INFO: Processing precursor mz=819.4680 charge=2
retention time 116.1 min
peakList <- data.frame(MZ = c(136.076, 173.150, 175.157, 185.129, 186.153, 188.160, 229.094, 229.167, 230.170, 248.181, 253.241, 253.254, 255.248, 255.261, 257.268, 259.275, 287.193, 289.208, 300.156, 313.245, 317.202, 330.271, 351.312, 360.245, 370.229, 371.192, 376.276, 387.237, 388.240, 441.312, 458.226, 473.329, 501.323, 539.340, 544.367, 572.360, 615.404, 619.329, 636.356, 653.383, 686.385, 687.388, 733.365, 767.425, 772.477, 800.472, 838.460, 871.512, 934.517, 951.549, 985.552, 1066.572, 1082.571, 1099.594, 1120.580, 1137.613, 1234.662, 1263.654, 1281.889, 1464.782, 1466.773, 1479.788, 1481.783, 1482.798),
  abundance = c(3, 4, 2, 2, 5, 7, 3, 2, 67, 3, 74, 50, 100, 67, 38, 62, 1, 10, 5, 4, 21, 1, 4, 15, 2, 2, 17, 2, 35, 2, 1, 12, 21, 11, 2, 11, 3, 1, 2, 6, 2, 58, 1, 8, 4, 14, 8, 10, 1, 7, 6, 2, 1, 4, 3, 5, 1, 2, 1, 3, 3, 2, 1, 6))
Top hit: [TMT6plex]-SAIADLANNYK[TMT6plex]
Probability correct: 0.99
Other candidates: none found
PTMs: a TMT 6/10/11-plex tag on the N-terminus and a TMT 6/10/11-plex tag on K11
Chemical formula: C67[13C]8H122N16[15N]2O22
Calculated monoisotopic mass: 1636.9190 Da
Precursor mass error: +1.5 ppm
Bonds covered: 10 of 10
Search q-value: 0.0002
Species: Mytilus galloprovincialis
Order not shown by the fragments: none
Fragment annotation: y1 +K[TMT6plex] at 376.276, y2 +Y at 539.340, y3 +N at 653.383, y4 +N at 767.425, y5 +A at 838.460, y6 +L at 951.549, y7 +D at 1066.572, y8 +A at 1137.613, b1 +[TMT6plex]-S at 317.202, b2 +A at 388.240, b3 +I at 501.323, b4 +A at 572.360, b5 +D at 687.388, b6 +L at 800.472, b7 +A at 871.512, b8 +N at 985.552, b9 +N at 1099.594, y3-NH3 at 636.356, y6-NH3 at 934.517, y8-NH3 at 1120.580, b2-H2O at 370.229, b9-NH3 at 1082.571, a1 at 289.208, a2 at 360.245, a3 at 473.329, a4 at 544.367, a6 at 772.477, int IAD at 300.156, int AIAD at 371.192, imm. Y at 136.076, intact tag at 230.170

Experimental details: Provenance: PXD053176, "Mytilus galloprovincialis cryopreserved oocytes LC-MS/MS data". Sample species: Mytilus galloprovincialis. Sample details: material: oocytes; multiplexed conditions: seawater control, DMSO 1.5 M, ethylene glycol 1.5 M, each cryoprotectant with flash freezing or monitored slow freezing; fraction: 6. Digested with trypsin. Data were collected on LTQ Orbitrap Elite.